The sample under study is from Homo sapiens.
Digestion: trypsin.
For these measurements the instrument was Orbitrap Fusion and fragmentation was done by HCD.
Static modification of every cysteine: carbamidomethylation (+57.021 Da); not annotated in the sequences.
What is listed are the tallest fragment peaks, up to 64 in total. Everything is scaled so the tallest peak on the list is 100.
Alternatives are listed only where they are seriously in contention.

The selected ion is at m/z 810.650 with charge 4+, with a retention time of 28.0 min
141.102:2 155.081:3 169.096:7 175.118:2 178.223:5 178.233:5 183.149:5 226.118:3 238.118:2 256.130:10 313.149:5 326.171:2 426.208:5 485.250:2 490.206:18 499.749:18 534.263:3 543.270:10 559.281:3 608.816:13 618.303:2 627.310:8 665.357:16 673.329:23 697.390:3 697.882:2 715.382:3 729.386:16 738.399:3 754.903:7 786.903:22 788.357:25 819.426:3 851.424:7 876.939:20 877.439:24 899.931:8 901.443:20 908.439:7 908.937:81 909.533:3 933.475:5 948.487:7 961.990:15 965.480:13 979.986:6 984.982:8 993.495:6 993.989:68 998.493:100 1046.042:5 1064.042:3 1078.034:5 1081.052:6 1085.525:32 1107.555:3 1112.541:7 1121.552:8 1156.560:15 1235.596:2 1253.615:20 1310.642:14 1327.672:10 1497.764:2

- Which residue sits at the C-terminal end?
  Arginine, written R.

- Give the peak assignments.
  175.118 = y_1; 485.250 = y_3; 673.329 = y_5; 788.357 = y_6; 901.443 = y_7; 998.493 = y_8; 499.749 = y_8^2; 1085.525 = y_9; 543.270 = y_9^2; 1156.560 = y_10; 1253.615 = y_11; 627.310 = y_11^2; 1310.642 = y_12; 490.206 = b_4; 559.281 = b_9^2; 608.816 = b_10^2; 665.357 = b_11^2; 729.386 = b_12^2; 786.903 = b_13^2; 851.424 = b_14^2; 908.937 = b_15^2; 965.480 = b_16^2; 993.989 = b_17^2; 1078.034 = b_19^2; 1121.552 = b_20^2; 534.263 = y_9-H2O^2; 1235.596 = y_11-H2O; 618.303 = y_11-H2O^2; 155.081 = b_2-CH4SO; 426.208 = b_4-CH4SO; 899.931 = b_15-H2O^2; 984.982 = b_17-H2O^2; 1112.541 = b_20-H2O^2; 141.102 = PA-CO internal; 169.096 = PA internal; 226.118 = PQ internal; 238.118 = PAS-H2O internal; 256.130 = PAS internal; 313.149 = GPAS internal; 326.171 = PLD internal

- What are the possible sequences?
  M[+15.9949]ARDPQRFVVIQN[+0.9840]EDLGPASPLDSTFYR - 0.95

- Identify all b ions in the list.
  b4, b9, b10, b11, b12, b13, b14, b15, b16, b17, b19 and b20.

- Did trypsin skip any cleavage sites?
  No cut occurred after R3 and R7, so the count is 2.